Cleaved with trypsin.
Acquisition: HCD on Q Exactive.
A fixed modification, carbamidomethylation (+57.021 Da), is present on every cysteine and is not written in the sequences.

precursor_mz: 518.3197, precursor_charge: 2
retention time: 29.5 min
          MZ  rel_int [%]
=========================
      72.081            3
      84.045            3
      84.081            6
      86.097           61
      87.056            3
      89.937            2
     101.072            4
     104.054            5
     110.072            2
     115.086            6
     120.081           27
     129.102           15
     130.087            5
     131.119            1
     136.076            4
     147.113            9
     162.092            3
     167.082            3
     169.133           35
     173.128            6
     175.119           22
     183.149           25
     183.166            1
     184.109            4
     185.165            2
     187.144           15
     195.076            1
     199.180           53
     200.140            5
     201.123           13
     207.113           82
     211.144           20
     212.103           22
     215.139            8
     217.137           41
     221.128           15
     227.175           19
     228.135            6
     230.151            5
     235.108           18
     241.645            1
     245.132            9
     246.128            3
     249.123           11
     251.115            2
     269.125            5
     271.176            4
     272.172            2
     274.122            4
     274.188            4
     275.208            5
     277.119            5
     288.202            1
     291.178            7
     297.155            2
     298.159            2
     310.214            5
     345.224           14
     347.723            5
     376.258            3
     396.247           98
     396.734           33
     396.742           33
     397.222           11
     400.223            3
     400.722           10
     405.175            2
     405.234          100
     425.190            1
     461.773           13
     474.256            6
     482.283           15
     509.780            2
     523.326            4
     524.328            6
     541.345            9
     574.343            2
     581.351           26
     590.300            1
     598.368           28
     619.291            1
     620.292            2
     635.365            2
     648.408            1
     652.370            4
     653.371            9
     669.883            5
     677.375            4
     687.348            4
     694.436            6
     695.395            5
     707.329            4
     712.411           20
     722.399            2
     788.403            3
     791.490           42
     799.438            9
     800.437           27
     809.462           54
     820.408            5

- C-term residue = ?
  R = arginine.

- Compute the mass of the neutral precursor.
  It is 1034.625 Da, since (m/z − 1.00728) × 2 gives that value.

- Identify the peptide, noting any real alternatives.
  ILPNGPVAVR
Assignment confidence: 0.99

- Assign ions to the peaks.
  imm V 72.081
imm L/I 86.097
imm N 87.056
y1 175.119
a2 199.180
b2 227.175
internal PNG 269.125
y5^2+ 271.176
y2 274.188
y3 345.224
y8^2+ 405.234
y9^2+ 461.773
y5 541.345
y6 598.368
y7 712.411
y8 809.462
Probably mixed in: SFFEFTKK, 2+, precursor 517.27. Ions: y1 147.113, b2 235.108, y2 275.208, y3 376.258, y4 523.326, y5 652.370, y6 799.438